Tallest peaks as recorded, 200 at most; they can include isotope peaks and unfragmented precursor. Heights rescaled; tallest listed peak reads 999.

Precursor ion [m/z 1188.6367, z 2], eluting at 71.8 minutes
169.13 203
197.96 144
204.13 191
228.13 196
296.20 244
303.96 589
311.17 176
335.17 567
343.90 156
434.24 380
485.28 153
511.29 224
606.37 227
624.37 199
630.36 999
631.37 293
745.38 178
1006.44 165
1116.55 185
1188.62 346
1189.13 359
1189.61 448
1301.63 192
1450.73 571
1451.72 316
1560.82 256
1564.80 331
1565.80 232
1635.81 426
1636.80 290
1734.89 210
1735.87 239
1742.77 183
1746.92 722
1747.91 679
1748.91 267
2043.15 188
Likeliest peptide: NITLSLVANPSHLEAADPVVMGK
Probability correct: 99%
Competing matches: n/a
Mods: none | Monoisotopic mass: 2375.2519 Da | Precursor error: +2.9 ppm | Bonds covered: 11 of 22 | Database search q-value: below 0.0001 | Source protein: 2-oxoglutarate dehydrogenase complex component E1 (Ogdh, Q60597) | Protein positions: 365-387 | Observed mass: 2375.259 Da | Residues the ladder does not order: N1-I2, T3-L6, P10-A15, P18-V19, G22-K23
Marked peaks: {"204.13": "y_2", "335.17": "y_3", "434.24": "y_4", "630.36": "y_6", "745.38": "y_7", "1450.73": "y_14", "1564.80": "y_15", "1635.81": "y_16", "1734.89": "y_17", "228.13": "b_2", "1560.82": "b_15", "1746.92": "b_17", "311.17": "b_3-H2O", "511.29": "b_5-H2O", "624.37": "b_6-H2O", "1188.62": "parent++", "296.20": "internal-PVV", "631.37": "y_6 isotope", "1189.13": "parent++ isotope", "1451.72": "y_14 isotope", "1565.80": "y_15 isotope"}

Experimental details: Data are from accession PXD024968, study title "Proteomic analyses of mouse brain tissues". Derived from Mus musculus. The digesting enzyme was trypsin. Instrument: Q Exactive HF (fragmentation by HCD).